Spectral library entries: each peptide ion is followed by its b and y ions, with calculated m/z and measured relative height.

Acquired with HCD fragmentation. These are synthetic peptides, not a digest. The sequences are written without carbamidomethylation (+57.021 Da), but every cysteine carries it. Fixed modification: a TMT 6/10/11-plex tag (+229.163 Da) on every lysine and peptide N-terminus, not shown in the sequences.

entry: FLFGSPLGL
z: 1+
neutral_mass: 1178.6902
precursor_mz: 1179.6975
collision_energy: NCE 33
m_z: [377.239, 399.260, 486.292, 490.323, 637.391, 694.413, 781.445, 803.466, 878.497, 991.581, 1048.603]
abundance: [0.66, 0.16, 0.04, 0.74, 0.53, 0.71, 1.00, 0.03, 0.03, 0.23, 0.23]
label: ["b1", "y4", "y5", "b2", "b3", "b4", "b5", "y8", "b6", "b7", "b8"]

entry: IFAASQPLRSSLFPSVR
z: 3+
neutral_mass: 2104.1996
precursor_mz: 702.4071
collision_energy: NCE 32
m_z: [175.119, 274.187, 343.254, 361.219, 458.272, 490.323, 524.799, 561.360, 581.341, 605.341, 607.366, 629.867, 632.397, 650.882, 693.896, 694.398, 718.425, 719.429, 750.940, 772.931, 805.457, 808.449, 824.475, 847.488, 873.001, 881.984, 892.489, 916.517, 966.051, 1057.624]
abundance: [0.79, 0.04, 0.46, 0.02, 0.19, 0.13, 0.02, 0.16, 0.02, 0.14, 0.18, 0.11, 0.21, 0.05, 0.05, 0.15, 0.10, 0.20, 0.35, 0.14, 0.12, 0.28, 0.83, 0.35, 0.05, 1.00, 0.30, 0.44, 0.23, 0.02]
label: ["y1", "y2", "b1", "y3", "y4", "b2", "y9 2+", "b3", "y10 2+", "y5", "b9 2+", "y11 2+", "b4", "b10 2+", "y12 2+", "b11 2+", "y6", "b5", "b12 2+", "y14 2+", "y7", "y15 2+", "b13 2+", "b6", "b14 2+", "y16 2+", "y8", "b15 2+", "b16 2+", "b8"]

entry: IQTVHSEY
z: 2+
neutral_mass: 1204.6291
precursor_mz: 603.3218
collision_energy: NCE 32
m_z: [182.081, 343.254, 398.156, 404.748, 448.264, 471.313, 512.785, 535.215, 572.361, 671.429, 808.488, 895.520]
abundance: [0.05, 0.06, 0.01, 0.42, 0.32, 0.10, 0.24, 0.12, 0.46, 1.00, 0.12, 0.02]
label: ["y1", "b1", "y3", "b5 2+", "b6 2+", "b2", "b7 2+", "y4", "b3", "b4", "b5", "b6"]

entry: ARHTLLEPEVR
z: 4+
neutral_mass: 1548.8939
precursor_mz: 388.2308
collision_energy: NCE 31
m_z: [175.119, 232.477, 250.645, 274.187, 297.687, 348.211, 403.230, 404.753, 457.308, 461.295, 500.283, 525.817, 629.325, 808.499]
abundance: [0.22, 0.02, 0.39, 0.50, 0.07, 0.21, 0.31, 1.00, 0.02, 0.57, 0.68, 0.32, 0.01, 0.05]
label: ["y1", "b4 3+", "y4 2+", "y2", "b3 2+", "b4 2+", "y3", "b5 2+", "b2", "b6 2+", "y4", "b7 2+", "y5", "b5"]

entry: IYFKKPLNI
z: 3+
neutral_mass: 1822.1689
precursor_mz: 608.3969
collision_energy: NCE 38
m_z: [132.102, 246.145, 343.254, 359.229, 456.282, 505.826, 506.318, 585.902, 653.386, 659.437, 684.455, 740.968, 789.523, 813.540]
abundance: [0.03, 0.16, 0.84, 0.04, 0.27, 0.23, 0.36, 0.17, 0.16, 0.30, 0.37, 1.00, 0.08, 0.20]
label: ["y1", "y2", "b1", "y3", "y4", "b4 2+", "b2", "y6 2+", "b3", "y7 2+", "b5 2+", "y8 2+", "b7 2+", "y5"]

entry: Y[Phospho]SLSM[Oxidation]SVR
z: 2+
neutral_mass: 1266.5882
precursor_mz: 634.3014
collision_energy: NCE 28
m_z: [175.119, 274.187, 361.219, 473.200, 508.255, 560.232, 595.287, 673.316, 760.348, 795.403, 907.383, 994.415]
abundance: [1.00, 0.20, 0.31, 0.15, 0.10, 0.06, 0.19, 0.21, 0.16, 0.08, 0.16, 0.08]
label: ["y1", "y2", "y3", "b1", "y4", "b2", "y5", "b3", "b4", "y7", "b5", "b6"]

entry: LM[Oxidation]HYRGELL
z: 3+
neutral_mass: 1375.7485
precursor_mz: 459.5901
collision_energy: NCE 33
m_z: [132.102, 245.186, 314.178, 343.254, 444.240, 473.760, 490.290, 502.271, 566.792, 587.351, 623.334, 627.349, 750.414, 887.473]
abundance: [0.31, 0.04, 0.03, 0.09, 0.02, 0.03, 0.06, 0.02, 1.00, 0.05, 0.21, 0.02, 0.09, 0.02]
label: ["y1", "y2", "b3 2+", "b1", "y7 2+", "b5 2+", "b2", "b6 2+", "b7 2+", "y5", "b8 2+", "b3", "y6", "y7"]

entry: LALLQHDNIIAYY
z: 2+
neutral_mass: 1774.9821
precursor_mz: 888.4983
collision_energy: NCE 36
m_z: [343.254, 345.145, 414.291, 453.292, 510.806, 527.375, 567.827, 624.369, 640.460, 680.911, 716.430, 768.518, 905.577, 1020.604, 1134.647]
abundance: [0.05, 0.03, 0.08, 0.09, 0.59, 0.18, 1.00, 0.28, 0.17, 0.05, 0.02, 0.31, 0.01, 0.02, 0.01]
label: ["b1", "y2", "b2", "b6 2+", "b7 2+", "b3", "b8 2+", "b9 2+", "b4", "b10 2+", "b11 2+", "b5", "b6", "b7", "b8"]

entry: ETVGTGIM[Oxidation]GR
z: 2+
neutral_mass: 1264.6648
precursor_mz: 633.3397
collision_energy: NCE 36
m_z: [175.119, 232.140, 359.213, 460.260, 559.329, 616.350, 717.398, 774.419, 887.504]
abundance: [0.29, 0.14, 0.43, 0.29, 0.29, 0.29, 0.29, 1.00, 0.57]
label: ["y1", "y2", "b1", "b2", "b3", "b4", "b5", "b6", "b7"]